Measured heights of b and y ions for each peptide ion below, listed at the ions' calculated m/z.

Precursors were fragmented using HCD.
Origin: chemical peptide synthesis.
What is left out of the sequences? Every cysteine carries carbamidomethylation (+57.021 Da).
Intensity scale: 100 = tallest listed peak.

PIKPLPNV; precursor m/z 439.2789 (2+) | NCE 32
118.086 17 y1
211.144 59 b2
218.650 2 b4^2+
232.129 22 y2
275.192 2 b5^2+
323.718 17 b6^2+
329.182 100 y3
339.239 62 b3
380.739 10 b7^2+
436.292 17 b4
442.266 6 y4
539.319 27 y5
549.376 48 b5
667.414 69 y6
760.472 15 b7
780.498 31 y7

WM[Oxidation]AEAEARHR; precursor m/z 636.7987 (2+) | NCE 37
175.119 100 y1
312.178 25 y2
334.122 9 b2
370.202 30 y6^2+
405.159 5 b3
434.723 7 y7^2+
470.241 23 y8^2+
539.316 16 y4
668.359 6 y5
739.396 11 y6
868.438 13 y7
939.476 31 y8
1098.479 5 b9

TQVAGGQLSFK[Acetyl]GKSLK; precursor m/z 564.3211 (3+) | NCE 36
147.113 16 y1
230.114 100 b2
260.197 7 y2
329.182 14 b3
347.229 18 y3
400.219 2 b4
425.263 5 y7^2+
468.779 10 y8^2+
475.324 5 y4
525.321 8 y9^2+
532.345 36 y5
617.861 10 y11^2+
642.321 2 b7
646.372 24 y12^2+
681.891 25 y13^2+
702.451 24 y6
731.425 12 y14^2+
849.519 29 y7
936.551 86 y8
1049.635 36 y9
1177.694 2 y10
1291.737 10 y12

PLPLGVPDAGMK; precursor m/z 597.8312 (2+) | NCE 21
211.144 18 b2
406.212 2 y4
421.281 3 b4
478.302 1 b5
492.763 100 y10^2+
549.305 3 y11^2+
577.371 2 b6
618.292 6 y6
717.360 1 y7
774.381 8 y8
887.466 2 y9
984.518 27 y10